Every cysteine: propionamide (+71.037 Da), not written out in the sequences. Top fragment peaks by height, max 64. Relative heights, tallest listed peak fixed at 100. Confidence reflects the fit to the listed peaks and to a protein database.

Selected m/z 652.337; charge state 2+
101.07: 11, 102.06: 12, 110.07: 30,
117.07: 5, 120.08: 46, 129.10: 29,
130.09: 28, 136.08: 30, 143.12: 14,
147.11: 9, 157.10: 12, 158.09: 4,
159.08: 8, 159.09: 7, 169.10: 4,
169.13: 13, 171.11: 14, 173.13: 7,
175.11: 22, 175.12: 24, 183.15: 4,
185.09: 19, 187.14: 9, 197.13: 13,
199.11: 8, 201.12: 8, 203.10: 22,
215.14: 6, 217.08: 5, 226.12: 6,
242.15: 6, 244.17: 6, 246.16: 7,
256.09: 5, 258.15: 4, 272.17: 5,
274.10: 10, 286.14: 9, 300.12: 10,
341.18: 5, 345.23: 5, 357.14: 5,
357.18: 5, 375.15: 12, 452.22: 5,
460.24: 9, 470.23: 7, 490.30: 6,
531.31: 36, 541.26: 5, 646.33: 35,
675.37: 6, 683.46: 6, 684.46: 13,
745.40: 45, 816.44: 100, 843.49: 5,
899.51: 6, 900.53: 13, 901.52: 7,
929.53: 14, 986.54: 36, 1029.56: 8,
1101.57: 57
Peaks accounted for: {"175.12": "y1 +R", "246.16": "y2 +A", "345.23": "y3 +V", "531.31": "y4 +W", "646.33": "y5 +D", "745.40": "y6 +V", "816.44": "y7 +A", "929.53": "y8 +L", "986.54": "y9 +G", "1101.57": "y10 +D", "203.10": "b2 +TT", "375.15": "b4 +DG", "158.09": "y1-NH3", "185.09": "b2-H2O", "300.12": "b3-H2O", "357.14": "b4-H2O", "470.23": "b5-H2O", "541.26": "b6-H2O", "175.11": "a2", "143.12": "GL-CO internal", "171.11": "GL internal", "217.08": "TD internal", "242.15": "GLA internal", "256.09": "TDG-H2O internal", "274.10": "TDG internal", "286.14": "DGL internal", "357.18": "DGLA internal", "159.09": "imm. W"}
Putative peptide: TTDGLAVDWVAR (very high, 99%)
Modified residues: none; Elemental formula: C57H90N16O19; Monoisotopic mass: 1302.6568 Da; Share of listed intensity explained: 57%; Backbone bonds with an ion: 10 of 11; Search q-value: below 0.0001; Protein match: Low-density lipoprotein receptor-related protein 4 (LRP4, O75096); Position in protein: 1429-1440

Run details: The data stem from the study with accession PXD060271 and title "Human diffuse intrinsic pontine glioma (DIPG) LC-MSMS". Species: Homo sapiens. The enzyme used for digestion was trypsin. For these measurements the instrument was Q Exactive HF and fragmentation was done by HCD.